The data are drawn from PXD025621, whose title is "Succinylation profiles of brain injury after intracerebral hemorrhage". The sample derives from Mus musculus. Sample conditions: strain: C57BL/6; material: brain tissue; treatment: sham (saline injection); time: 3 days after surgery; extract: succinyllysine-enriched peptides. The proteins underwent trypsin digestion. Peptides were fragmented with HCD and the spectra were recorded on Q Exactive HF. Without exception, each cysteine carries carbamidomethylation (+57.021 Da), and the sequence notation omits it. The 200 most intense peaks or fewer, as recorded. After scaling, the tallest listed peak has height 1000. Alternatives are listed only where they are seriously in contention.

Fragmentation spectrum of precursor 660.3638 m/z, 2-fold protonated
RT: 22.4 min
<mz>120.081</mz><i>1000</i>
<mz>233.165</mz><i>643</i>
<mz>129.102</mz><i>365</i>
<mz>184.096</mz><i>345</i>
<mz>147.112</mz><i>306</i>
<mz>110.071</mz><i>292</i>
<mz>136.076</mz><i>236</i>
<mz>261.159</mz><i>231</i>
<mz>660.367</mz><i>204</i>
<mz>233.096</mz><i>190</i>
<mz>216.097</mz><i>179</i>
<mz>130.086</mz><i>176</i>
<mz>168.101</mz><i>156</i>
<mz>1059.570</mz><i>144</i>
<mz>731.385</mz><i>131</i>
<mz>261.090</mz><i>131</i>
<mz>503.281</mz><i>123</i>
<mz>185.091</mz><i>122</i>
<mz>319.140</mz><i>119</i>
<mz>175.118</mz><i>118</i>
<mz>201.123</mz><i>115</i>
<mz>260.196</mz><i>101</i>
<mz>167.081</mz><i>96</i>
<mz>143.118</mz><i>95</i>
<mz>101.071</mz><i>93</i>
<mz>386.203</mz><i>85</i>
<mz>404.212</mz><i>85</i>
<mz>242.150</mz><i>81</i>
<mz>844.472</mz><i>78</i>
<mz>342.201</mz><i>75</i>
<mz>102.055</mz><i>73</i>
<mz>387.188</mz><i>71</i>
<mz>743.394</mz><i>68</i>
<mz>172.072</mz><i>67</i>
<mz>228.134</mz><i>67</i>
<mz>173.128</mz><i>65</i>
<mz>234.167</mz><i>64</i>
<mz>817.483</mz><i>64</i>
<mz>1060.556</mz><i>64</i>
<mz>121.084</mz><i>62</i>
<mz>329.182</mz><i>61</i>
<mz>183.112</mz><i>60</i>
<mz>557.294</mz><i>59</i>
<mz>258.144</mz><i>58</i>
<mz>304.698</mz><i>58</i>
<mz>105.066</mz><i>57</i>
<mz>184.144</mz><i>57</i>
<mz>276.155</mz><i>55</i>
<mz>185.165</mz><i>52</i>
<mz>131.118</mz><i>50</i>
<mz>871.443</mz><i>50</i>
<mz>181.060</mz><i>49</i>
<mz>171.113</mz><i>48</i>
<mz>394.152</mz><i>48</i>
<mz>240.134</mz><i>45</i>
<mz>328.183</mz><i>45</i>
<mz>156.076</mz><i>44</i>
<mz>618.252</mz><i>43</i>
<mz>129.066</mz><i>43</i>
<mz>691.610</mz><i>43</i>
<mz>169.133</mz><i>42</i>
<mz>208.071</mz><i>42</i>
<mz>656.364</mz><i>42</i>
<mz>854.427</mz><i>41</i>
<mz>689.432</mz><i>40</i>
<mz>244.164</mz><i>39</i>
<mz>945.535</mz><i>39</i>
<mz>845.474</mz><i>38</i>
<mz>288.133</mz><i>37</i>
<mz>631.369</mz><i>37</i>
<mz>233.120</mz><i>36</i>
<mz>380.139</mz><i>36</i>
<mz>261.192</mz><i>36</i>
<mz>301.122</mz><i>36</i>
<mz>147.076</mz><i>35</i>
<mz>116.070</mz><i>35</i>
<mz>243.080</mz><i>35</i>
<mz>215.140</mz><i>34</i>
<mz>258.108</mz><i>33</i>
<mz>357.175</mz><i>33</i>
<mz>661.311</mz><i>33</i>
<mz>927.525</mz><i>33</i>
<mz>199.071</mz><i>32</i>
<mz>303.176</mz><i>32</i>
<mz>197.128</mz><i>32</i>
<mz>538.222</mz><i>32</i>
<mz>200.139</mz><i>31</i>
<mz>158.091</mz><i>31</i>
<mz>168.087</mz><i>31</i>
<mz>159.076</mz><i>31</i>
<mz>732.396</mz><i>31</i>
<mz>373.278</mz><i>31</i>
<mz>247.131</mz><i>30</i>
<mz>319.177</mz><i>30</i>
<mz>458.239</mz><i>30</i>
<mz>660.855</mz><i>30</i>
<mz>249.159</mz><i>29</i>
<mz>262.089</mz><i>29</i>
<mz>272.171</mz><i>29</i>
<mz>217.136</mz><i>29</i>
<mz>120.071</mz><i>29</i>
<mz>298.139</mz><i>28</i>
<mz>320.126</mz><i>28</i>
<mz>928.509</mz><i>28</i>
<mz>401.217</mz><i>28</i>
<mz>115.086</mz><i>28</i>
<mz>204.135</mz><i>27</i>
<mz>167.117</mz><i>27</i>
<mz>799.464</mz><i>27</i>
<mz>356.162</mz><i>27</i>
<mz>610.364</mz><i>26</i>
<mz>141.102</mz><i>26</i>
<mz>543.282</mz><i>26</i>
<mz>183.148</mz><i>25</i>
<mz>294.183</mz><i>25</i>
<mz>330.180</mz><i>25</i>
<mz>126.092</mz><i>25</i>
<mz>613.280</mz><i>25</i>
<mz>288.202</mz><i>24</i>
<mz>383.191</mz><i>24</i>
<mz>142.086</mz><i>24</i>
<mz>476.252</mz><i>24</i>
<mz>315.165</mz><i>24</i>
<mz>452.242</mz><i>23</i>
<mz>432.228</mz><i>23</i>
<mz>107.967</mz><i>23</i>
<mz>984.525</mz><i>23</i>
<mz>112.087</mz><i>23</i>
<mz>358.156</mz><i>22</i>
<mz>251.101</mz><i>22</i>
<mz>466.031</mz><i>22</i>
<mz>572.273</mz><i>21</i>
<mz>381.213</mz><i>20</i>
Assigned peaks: 147.112 = y1+ +K | 276.155 = y2+ +E | 404.212 = y3+ +Q | 503.281 = y4+ +V | 731.385 = y5+ +K[Succinyl] | 844.472 = y6+ +I | 1059.570 = y8+ +SQ | 261.159 = b2+ +FL | 476.252 = b4+ +SQ | 129.102 = y1-H2O+ | 130.086 = y1-NH3+ | 258.144 = y2-H2O+ | 386.203 = y3-H2O+ | 387.188 = y3-NH3+ | 330.180 = b3-H2O+ | 458.239 = b4-H2O+ | 233.165 = a2+ | 329.182 = int LSQ | 357.175 = int VQE | 557.294 = int SQIK[Succinyl] | 101.071 = imm Q | 102.055 = imm E | 120.081 = imm F | 121.084 = imm F isotope | 234.167 = a2+ isotope | 845.474 = y6+ isotope
Possible sequences:
#1 FLSQIK[Succinyl]VQEK: 99%
Mods: succinylation on K6; Calculated monoisotopic mass: 1318.7133 Da; Explained intensity: 41%; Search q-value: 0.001; Organism: Mus musculus; Residues whose order the peaks leave open: F1-L2, S3-Q4